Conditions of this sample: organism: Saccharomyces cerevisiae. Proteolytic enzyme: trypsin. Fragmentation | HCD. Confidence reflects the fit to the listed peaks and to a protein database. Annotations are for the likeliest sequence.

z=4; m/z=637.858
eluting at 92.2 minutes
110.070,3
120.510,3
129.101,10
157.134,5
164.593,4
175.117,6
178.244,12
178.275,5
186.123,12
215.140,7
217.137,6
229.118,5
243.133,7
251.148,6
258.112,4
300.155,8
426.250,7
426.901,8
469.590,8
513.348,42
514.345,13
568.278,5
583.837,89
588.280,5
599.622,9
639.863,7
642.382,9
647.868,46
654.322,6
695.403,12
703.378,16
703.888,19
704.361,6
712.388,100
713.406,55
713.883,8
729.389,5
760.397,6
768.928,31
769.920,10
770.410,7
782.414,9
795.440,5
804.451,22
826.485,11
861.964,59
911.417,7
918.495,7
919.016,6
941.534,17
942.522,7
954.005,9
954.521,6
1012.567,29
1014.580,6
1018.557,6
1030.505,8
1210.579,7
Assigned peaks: 175.117 [y1+], 826.485 [y7+], 583.837 [y10++], 647.868 [y11++], 712.388 [y12++], 768.928 [y13++], 804.451 [y14++], 918.495 [y16++], 954.005 [y17++], 1018.557 [y18++], 186.123 [b2+], 513.348 [b5+], 642.382 [b6+], 713.406 [b7+], 941.534 [b9+], 1012.567 [b10+], 861.964 [b16++], 703.378 [y12-H2O++], 795.440 [y14-H2O++], 695.403 [b7-H2O+], 215.140 [internal-TL], 229.118 [internal-ID], 243.133 [internal-LE], 300.155 [internal-AID], 654.322 [internal-PSRPTD]
Candidate: GKTLLEAIDAIEQPSRPTDKPLR
Reliability: very strong
Modified residues: none
Intensity explained: 72%
Bonds covered: 11 of 22